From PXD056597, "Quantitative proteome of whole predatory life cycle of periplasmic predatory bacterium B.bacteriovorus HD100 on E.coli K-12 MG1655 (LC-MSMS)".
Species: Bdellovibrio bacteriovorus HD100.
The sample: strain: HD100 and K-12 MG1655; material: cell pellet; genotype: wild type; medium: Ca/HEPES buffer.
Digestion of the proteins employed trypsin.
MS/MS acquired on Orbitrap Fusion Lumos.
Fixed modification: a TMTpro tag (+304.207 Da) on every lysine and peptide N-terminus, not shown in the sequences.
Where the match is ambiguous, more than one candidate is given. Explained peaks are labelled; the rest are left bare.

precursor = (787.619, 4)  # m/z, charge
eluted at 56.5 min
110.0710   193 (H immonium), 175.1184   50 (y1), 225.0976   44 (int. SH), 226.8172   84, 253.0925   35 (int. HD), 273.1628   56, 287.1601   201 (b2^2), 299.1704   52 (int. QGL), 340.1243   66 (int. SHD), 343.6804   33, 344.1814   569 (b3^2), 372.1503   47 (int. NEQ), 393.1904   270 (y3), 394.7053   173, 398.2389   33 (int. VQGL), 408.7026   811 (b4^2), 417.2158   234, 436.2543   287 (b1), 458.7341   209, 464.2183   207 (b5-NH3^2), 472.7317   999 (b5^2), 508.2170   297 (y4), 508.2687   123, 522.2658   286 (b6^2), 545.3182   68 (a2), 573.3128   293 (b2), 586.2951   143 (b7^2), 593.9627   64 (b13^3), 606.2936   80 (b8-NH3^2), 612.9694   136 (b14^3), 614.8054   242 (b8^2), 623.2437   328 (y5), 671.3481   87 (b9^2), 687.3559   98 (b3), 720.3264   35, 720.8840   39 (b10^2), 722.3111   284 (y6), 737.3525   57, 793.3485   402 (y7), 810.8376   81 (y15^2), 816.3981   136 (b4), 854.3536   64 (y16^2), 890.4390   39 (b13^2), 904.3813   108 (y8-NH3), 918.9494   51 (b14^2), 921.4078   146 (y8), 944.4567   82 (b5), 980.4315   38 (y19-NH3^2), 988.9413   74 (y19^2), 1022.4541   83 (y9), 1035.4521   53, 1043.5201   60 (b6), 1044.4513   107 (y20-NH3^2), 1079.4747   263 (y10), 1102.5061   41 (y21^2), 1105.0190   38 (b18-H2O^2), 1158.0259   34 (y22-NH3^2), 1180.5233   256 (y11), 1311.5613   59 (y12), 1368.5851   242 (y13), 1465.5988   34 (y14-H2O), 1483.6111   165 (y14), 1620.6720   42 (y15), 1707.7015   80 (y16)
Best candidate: MHNEQVQGLVSHDGMTGTQAVDDMSR
Estimated probability: 0.99
Molecular formula: C121[13C]7H208N38[15N]2O46S3; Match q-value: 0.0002; Measured neutral mass: 3146.447 Da; Order not shown by the fragments: M24-S25